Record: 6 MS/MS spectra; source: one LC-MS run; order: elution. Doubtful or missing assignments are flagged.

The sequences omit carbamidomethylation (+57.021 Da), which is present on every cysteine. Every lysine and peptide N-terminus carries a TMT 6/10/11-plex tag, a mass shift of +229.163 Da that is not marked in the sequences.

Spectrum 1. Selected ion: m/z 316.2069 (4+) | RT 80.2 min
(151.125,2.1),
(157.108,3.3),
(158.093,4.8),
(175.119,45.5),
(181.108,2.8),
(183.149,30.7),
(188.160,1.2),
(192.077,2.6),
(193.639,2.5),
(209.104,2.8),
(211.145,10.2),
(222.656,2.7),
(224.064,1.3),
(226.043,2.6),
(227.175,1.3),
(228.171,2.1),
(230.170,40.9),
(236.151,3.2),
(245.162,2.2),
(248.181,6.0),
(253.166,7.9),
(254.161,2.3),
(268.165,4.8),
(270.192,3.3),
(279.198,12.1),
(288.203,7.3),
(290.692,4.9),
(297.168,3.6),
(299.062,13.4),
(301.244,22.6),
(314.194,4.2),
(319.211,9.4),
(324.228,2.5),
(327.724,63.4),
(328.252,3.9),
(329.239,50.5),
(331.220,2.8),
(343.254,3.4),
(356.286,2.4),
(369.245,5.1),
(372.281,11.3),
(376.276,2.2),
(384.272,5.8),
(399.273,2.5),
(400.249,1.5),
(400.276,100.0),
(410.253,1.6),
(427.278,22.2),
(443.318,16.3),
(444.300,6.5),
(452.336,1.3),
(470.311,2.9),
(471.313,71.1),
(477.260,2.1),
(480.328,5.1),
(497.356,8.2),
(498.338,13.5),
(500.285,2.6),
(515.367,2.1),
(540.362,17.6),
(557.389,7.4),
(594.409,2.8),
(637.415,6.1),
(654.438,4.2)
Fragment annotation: 175.119 = y1 +R | 331.220 = y2 +R | 444.300 = y3 +L | 222.656 = y3^2 | 557.389 = y4 +I | 279.198 = y4^2 | 654.438 = y5 +P | 327.724 = y5^2 | 329.239 = b1 +V | 400.276 = b2 +A | 471.313 = b3 +A | 157.108 = y1-H2O | 158.093 = y1-NH3 | 314.194 = y2-NH3 | 427.278 = y3-NH3 | 540.362 = y4-NH3 | 637.415 = y5-NH3 | 319.211 = y5-NH3^2 | 301.244 = a1 | 372.281 = a2 | 443.318 = a3 | 181.108 = int(AH-CO) | 183.149 = int(PI-CO) | 209.104 = int(AH) | 211.145 = int(PI) | 227.175 = int(IL) | 270.192 = int(LR) | 324.228 = int(PIL) | 480.328 = int(PILR) | 230.170 = cleaved tag
Putative peptide: VAAHPILRR
P(correct): 99%
Other contenders: none
Mods: only the fixed ones
Theoretical neutral mass: 1260.7982 Da
Error: +0.3 ppm
Organism: Homo sapiens

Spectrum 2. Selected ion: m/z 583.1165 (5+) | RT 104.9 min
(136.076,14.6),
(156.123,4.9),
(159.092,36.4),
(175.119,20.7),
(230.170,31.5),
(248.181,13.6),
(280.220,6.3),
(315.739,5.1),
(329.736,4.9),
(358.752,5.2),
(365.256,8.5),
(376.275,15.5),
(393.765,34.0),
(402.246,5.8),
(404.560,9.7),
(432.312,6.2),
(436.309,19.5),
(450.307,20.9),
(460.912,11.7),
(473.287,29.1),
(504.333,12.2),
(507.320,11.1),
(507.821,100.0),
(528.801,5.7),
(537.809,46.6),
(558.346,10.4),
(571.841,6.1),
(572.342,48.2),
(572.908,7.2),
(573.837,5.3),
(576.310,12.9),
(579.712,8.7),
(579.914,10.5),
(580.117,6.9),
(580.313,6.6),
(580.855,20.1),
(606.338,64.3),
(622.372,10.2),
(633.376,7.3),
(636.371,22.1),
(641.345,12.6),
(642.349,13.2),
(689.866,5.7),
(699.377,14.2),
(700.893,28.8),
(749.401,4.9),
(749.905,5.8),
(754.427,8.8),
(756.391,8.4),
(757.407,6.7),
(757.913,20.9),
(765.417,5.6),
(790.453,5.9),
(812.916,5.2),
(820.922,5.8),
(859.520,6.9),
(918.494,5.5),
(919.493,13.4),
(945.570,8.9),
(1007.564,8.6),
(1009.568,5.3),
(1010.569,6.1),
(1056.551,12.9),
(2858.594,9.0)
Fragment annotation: 175.119 = y1 +R | 402.246 = y3 +NI | 945.570 = y6 +GKE | 473.287 = y6^2 | 537.809 = y7^2 +E | 606.338 = y8^2 +H | 404.560 = y8^3 | 699.377 = y9^2 +W | 820.922 = y11^2 +EN | 329.736 = b2^2 +KA | 365.256 = b3^2 +A | 393.765 = b4^2 +G | 450.307 = b5^2 +I | 507.821 = b6^2 +D | 572.342 = b7^2 +E | 636.371 = b8^2 +Q | 700.893 = b9^2 +E | 757.913 = b10^2 +N | 528.801 = y7-H2O^2 | 749.401 = b10-NH3^2 | 579.712 = p-NH3^5 | 159.092 = imm. W | 230.170 = cleaved tag | 579.914 = p-NH3^5 M+1 | 580.117 = p-NH3^5 M+2 | 580.313 = p-NH3^5 M+3 | 749.905 = b10-NH3^2 M+1
Putative peptide: KAAGIDEQENWHEGKENIR
P(correct): 99%
Other contenders: none
Mods: only the fixed ones
Theoretical neutral mass: 2910.5557 Da
Error: -3.3 ppm
Organism: Homo sapiens

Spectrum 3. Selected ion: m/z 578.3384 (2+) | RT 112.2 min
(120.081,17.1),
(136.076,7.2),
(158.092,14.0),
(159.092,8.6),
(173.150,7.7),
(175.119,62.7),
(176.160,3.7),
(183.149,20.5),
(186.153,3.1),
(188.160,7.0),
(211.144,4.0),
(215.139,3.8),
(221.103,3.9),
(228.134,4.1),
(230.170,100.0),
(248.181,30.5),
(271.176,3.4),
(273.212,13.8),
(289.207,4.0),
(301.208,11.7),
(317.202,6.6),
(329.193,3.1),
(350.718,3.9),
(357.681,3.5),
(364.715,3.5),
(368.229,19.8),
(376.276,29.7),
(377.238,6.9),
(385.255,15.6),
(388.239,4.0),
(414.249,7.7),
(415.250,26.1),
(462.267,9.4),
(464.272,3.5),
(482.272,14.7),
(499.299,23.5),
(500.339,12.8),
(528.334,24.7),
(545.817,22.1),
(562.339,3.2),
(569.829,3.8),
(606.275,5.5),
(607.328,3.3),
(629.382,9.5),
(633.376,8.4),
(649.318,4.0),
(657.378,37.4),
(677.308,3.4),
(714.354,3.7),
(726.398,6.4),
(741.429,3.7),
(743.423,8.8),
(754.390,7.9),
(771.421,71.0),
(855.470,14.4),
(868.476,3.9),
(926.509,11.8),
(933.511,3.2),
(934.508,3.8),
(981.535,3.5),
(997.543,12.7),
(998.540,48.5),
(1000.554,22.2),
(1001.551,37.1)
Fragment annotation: 175.119 = y1 +R | 385.255 = y3 +PI | 499.299 = y4 +N | 741.429 = y6 +LE | 855.470 = y7 +N | 301.208 = b1 +A | 415.250 = b2 +N | 528.334 = b3 +L | 657.378 = b4 +E | 771.421 = b5 +N | 868.476 = b6 +P | 158.092 = y1-NH3 | 271.176 = y2-NH3 | 368.229 = y3-NH3 | 482.272 = y4-NH3 | 754.390 = b5-NH3 | 273.212 = a1 | 500.339 = a3 | 629.382 = a4 | 743.423 = a5 | 569.829 = p-NH3^2 | 183.149 = int(PI-CO) | 211.144 = int(PI) | 228.134 = int(NL) | 230.170 = cleaved tag
Putative peptide: ANLENPIR
P(correct): 99%
Other contenders: none
Mods: only the fixed ones
Theoretical neutral mass: 1154.6611 Da
Error: +1.0 ppm
Organism: Homo sapiens

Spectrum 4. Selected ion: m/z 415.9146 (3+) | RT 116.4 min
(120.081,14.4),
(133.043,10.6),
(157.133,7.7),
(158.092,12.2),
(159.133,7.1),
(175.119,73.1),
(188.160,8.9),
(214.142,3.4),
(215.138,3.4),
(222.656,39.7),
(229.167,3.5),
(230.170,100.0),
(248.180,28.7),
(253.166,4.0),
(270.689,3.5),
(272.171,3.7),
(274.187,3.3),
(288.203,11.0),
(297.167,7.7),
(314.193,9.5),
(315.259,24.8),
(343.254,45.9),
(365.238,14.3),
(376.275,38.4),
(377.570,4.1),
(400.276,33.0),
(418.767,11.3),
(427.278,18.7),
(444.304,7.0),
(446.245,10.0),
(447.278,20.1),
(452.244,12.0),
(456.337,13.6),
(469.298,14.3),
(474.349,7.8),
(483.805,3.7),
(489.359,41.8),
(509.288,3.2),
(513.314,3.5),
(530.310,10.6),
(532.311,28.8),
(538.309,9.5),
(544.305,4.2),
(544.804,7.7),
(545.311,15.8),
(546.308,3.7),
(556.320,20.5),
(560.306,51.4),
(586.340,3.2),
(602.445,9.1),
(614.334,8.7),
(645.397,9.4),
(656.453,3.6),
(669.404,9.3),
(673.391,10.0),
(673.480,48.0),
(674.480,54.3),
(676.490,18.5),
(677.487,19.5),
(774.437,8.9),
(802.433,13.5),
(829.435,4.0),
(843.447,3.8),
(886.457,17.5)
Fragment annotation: 175.119 = y1 +R | 444.304 = y3 +IR | 222.656 = y3^2 | 452.244 = y7^2 | 343.254 = b1 +L | 400.276 = b2 +G | 560.306 = b3 +C | 673.391 = b4 +L | 802.433 = b5 +E | 158.092 = y1-NH3 | 314.193 = y2-NH3 | 427.278 = y3-NH3 | 214.142 = y3-NH3^2 | 556.320 = y4-NH3 | 669.404 = y5-NH3 | 829.435 = y6-NH3 | 886.457 = y7-NH3 | 315.259 = a1 | 532.311 = a3 | 645.397 = a4 | 774.437 = a5 | 133.043 = imm. C(cam) | 230.170 = cleaved tag
Putative peptide: LGCLEIRR
P(correct): 60%
Other contenders: LGCLELRR (35%)
I/L variants: identical fragment masses.

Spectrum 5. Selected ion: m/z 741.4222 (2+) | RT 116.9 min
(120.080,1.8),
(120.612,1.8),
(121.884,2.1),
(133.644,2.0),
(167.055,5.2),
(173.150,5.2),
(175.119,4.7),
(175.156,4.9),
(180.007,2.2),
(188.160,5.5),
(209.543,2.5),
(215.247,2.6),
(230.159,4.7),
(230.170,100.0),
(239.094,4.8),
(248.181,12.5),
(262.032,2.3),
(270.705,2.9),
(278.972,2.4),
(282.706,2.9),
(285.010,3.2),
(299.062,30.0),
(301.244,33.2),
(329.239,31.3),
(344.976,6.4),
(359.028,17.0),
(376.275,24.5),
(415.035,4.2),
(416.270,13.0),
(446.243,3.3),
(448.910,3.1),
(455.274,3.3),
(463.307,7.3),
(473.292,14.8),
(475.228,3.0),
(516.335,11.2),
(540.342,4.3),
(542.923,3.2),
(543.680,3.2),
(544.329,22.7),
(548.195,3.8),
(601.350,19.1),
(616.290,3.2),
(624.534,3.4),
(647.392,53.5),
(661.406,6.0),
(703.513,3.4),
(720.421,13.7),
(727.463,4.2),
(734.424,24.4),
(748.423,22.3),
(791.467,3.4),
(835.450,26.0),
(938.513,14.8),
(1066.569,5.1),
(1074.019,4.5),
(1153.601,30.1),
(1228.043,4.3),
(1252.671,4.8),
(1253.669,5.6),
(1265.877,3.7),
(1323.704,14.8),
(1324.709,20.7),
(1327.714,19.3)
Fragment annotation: 376.275 = y1 +K | 463.307 = y2 +S | 647.392 = y4 +PS | 734.424 = y5 +S | 938.513 = y7 +GF | 1066.569 = y9 +GA | 1153.601 = y10 +S | 329.239 = b1 +V | 416.270 = b2 +S | 473.292 = b3 +G | 544.329 = b4 +A | 601.350 = b5 +G | 748.423 = b6 +F | 835.450 = b7 +S | 301.244 = a1 | 516.335 = a4 | 720.421 = a6 | 120.080 = imm. F | 230.170 = cleaved tag
Putative peptide: VSGAGFSPSSK
P(correct): 99%
Other contenders: none
Mods: only the fixed ones
Theoretical neutral mass: 1480.8291 Da
Error: +0.5 ppm
Organism: Homo sapiens

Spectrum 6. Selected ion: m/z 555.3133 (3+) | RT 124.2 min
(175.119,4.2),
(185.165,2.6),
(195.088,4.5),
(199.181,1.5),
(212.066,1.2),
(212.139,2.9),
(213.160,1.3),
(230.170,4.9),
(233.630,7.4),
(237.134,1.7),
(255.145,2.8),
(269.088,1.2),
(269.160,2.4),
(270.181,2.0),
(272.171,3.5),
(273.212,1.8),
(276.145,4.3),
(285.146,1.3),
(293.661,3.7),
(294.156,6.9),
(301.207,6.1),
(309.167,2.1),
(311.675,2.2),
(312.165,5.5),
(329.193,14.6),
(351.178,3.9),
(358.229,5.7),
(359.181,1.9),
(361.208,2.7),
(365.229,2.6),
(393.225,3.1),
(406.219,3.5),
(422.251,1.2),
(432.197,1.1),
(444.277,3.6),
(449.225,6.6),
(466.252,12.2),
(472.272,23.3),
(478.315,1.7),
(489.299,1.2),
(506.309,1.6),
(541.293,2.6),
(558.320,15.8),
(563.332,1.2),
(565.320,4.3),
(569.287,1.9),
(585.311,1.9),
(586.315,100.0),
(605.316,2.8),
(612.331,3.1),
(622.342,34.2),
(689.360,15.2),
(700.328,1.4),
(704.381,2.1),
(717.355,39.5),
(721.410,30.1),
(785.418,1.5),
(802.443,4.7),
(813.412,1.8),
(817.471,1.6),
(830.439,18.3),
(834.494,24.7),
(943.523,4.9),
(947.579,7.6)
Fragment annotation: 175.119 = y1 +R | 272.171 = y2 +P | 329.193 = y3 +G | 466.252 = y4 +H | 233.630 = y4^2 | 565.320 = y5 +V | 622.342 = y6 +G | 311.675 = y6^2 | 721.410 = y7 +V | 361.208 = y7^2 | 834.494 = y8 +L | 947.579 = y9 +L | 301.207 = b1 +A | 358.229 = b2 +G | 472.272 = b3 +N | 586.315 = b4 +N | 717.355 = b5 +M | 830.439 = b6 +L | 943.523 = b7 +L | 255.145 = y2-NH3 | 312.165 = y3-NH3 | 449.225 = y4-NH3 | 605.316 = y6-NH3 | 704.381 = y7-NH3 | 817.471 = y8-NH3 | 569.287 = b4-NH3 | 700.328 = b5-NH3 | 813.412 = b6-NH3 | 273.212 = a1 | 444.277 = a3 | 558.320 = a4 | 689.360 = a5 | 802.443 = a6 | 185.165 = int(LV-CO) | 195.088 = int(HG) | 213.160 = int(LV) | 237.134 = int(VH) | 270.181 = int(LVG) | 294.156 = int(GVH) | 351.178 = int(GVHG) | 393.225 = int(VGVH) | 230.170 = cleaved tag
Putative peptide: AGNNMLLVGVHGPR
P(correct): 99%
Other contenders: none
Mods: only the fixed ones
Theoretical neutral mass: 1662.9191 Da
Error: -0.6 ppm
Organism: Homo sapiens

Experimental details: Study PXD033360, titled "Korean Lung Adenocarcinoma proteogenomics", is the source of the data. The biological material was derived from Homo sapiens. Recorded for this sample: material: lung tissue; clinical group: never-smoker lung adenocarcinoma without EGFR or ALK alteration; extract: tryptic peptides, high-pH reversed-phase fraction, global proteome; fraction: 11. Protease for the digest: trypsin. Instrument and fragmentation method: Q Exactive, HCD.